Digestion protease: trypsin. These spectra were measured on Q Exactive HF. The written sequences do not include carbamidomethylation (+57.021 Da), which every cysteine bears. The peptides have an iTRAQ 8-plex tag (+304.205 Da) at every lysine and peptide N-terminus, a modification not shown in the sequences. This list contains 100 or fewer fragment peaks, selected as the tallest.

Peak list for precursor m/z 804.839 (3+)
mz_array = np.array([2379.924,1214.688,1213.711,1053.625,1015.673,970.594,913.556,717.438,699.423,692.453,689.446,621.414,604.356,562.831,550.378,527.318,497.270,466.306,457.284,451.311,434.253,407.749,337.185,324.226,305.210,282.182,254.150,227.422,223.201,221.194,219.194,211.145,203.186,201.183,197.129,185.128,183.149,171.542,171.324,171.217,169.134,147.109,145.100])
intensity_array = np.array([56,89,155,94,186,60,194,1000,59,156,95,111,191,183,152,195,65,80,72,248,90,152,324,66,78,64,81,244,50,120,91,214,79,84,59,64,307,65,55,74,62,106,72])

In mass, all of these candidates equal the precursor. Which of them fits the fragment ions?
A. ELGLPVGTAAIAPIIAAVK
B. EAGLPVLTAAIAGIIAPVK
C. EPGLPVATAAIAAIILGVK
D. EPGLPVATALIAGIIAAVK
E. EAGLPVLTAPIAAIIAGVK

A.

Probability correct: 99%
Interpreted peaks: 717.438 = b4, 451.311 = y1, 913.556 = b6, 604.356 = b3, 1015.673 = y7, 692.453 = y4, 1213.711 = b10, 550.378 = y2, 621.414 = y3, 689.446 = a4, 1053.625 = b8-H2O, 434.253 = b1, 254.150 = internal-PVG, 305.210 = whole tag, 324.226 = internal-PII, 497.270 = internal-PVGTAA, 185.128 = internal-AI, 970.594 = b7, 699.423 = b4-H2O